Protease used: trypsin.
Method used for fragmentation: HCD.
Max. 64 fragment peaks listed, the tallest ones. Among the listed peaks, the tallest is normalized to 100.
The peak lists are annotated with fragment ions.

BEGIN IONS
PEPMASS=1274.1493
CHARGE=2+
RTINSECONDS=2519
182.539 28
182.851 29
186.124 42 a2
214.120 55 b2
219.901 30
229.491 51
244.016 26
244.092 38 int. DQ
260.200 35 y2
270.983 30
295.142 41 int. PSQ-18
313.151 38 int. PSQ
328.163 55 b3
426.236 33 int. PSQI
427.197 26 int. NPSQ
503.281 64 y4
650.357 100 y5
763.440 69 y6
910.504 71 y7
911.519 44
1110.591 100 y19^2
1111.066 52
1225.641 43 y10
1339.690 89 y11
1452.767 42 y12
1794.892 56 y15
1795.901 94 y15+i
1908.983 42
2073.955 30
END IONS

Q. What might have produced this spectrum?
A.
#1 NVNPSQINNNINDSIFLFDQLK [99%]

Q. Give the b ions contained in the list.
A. b2 and b3.

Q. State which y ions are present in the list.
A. y2, y4, y5, y6, y7, y10, y11, y12, y15 and y19.